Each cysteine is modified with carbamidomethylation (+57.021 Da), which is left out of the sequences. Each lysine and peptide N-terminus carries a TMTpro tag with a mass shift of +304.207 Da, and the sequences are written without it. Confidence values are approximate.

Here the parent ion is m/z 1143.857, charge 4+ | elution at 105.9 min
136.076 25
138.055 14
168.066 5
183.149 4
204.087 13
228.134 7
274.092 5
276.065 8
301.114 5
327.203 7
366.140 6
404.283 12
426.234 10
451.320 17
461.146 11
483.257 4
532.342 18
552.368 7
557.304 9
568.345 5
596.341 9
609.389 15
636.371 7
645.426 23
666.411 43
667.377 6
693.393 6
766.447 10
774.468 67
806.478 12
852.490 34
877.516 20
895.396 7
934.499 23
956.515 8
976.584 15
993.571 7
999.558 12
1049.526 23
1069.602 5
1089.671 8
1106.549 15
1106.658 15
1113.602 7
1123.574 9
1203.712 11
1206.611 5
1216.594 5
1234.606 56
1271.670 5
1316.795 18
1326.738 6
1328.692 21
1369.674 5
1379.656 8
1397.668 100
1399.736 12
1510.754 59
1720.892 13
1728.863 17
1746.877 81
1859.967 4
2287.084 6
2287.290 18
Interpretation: VQLECDGQYIPLPSLQGIAVLNIPSYAGGTNFWGGTK (prob. 99%)
Monoisotopic mass: 4571.4020 Da
Cleavages seen: 23 of 36
Residues whose order the peaks leave open: P11-L12, P13-N22, P24-Y26, G29-T30
Matched peaks: 136.076 (Imm-Y), 228.134 (internal LN), 276.065 (internal CD), 301.114 (internal DGQ), 327.203 (internal VLN), 404.283 (b1), 426.234 (internal PSLQ), 451.320 (y1), 461.146 (internal CDGQ), 483.257 (internal PSLQG), 532.342 (b2), 552.368 (y2), 557.304 (y7++), 596.341 (internal PSLQGI), 609.389 (y3), 636.371 (internal PLPSLQ), 645.426 (b3), 666.411 (y4), 774.468 (b4), 852.490 (y5), 934.499 (b5), 999.558 (y6), 1049.526 (b6), 1106.549 (b7), 1113.602 (y7), 1206.611 (a8), 1216.594 (b8-H2O), 1234.606 (b8), 1271.670 (y9), 1328.692 (y10), 1369.674 (a9), 1379.656 (b9-H2O), 1397.668 (b9), 1399.736 (y11), 1510.754 (b10), 1720.892 (b12), 1728.863 (y14-H2O), 1746.877 (y14), 1859.967 (y15)

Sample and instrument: Organism: Rattus norvegicus. Sample conditions: material: hippocampus; time: young adult (8 weeks old at start); tmt mix: ethanol gavage and water gavage rats; fraction: 17. Cleaved with trypsin. Mass spectrometer used: Q Exactive HF.